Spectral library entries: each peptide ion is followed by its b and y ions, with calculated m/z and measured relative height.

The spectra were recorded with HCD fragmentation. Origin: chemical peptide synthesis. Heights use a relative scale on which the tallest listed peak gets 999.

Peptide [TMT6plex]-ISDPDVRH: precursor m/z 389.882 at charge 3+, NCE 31
156.08	150	y1
206.13	140	y3(2+)
312.17	250	y5(2+)
343.25	180	b1
411.25	390	y3
430.29	180	b2
526.27	420	y4
545.31	999	b3
623.33	90	y5
757.39	100	b5

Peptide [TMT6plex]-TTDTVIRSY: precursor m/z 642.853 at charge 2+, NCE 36
182.08	130	y1
269.11	174	y2
331.22	174	b1
425.21	87	y3
432.27	87	b2
508.80	348	b7(2+)
547.29	869	b3
552.32	174	b8(2+)
637.37	87	y5
648.34	739	b4
738.41	912	y6
747.41	999	b5
853.44	87	y7
860.49	304	b6
954.49	217	y8

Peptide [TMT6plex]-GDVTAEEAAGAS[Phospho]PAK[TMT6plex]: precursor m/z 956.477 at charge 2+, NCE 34
287.19	50	b1
376.28	999	y1
402.22	529	b2
501.29	190	b3
544.37	849	y3
602.33	200	b4
673.37	170	b5
802.41	230	b6
839.42	60	y6
931.46	370	b7
1002.49	260	b8
1073.53	210	b9
1130.55	130	b10
1201.59	100	b11

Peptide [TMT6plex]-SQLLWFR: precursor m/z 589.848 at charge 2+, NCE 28
175.12	929	y1
317.20	180	b1
322.19	110	y2
445.26	190	b2
508.27	100	y3
558.34	370	b3
621.35	130	y4
671.43	999	b4
734.43	90	y5
857.51	559	b5
1004.58	290	b6

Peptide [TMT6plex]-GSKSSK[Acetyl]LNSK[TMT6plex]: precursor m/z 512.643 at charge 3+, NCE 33
289.18	10	y3(2+)
345.72	20	y4(2+)
376.28	320	y1
423.75	100	b6(2+)
430.77	40	y5(2+)
463.31	519	y2
480.29	80	b7(2+)
502.32	150	b3
537.31	20	b8(2+)
577.35	999	y3
589.35	130	b4
676.38	120	b5
690.43	450	y4
846.49	120	b6
860.54	60	y5
959.57	30	b7

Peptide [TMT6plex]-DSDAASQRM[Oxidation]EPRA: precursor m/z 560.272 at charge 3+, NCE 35
343.21	999	y3
345.20	50	b1
388.20	10	y6(2+)
432.23	20	b2
472.25	40	y4
530.76	140	b8(2+)
531.26	100	y9(2+)
547.26	539	b3
566.78	200	y10(2+)
604.28	30	b9(2+)
618.29	220	b4
619.29	60	y5
667.81	30	y12(2+)
668.80	330	b10(2+)
689.33	140	b5
776.36	50	b6
904.42	10	b7

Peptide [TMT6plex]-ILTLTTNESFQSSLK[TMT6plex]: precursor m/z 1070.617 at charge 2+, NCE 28
343.25	999	b1
376.28	879	y1
456.34	789	b2
489.36	250	y2
557.39	669	b3
576.39	290	y3
663.42	390	y4
670.47	619	b4
735.89	10	y11(2+)
771.52	400	b5
791.48	210	y5
872.57	160	b6
899.49	40	y14(2+)
938.55	150	y6
986.61	130	b7
1025.58	350	y7
1115.65	260	b8
1154.63	140	y8
1202.68	90	b9
1268.67	150	y9
1349.75	40	b10
1369.72	170	y10
1470.76	240	y11
1477.81	60	b11
1564.84	20	b12
1583.85	90	y12
1651.87	20	b13
1684.90	60	y13
1764.96	20	b14
1797.98	50	y14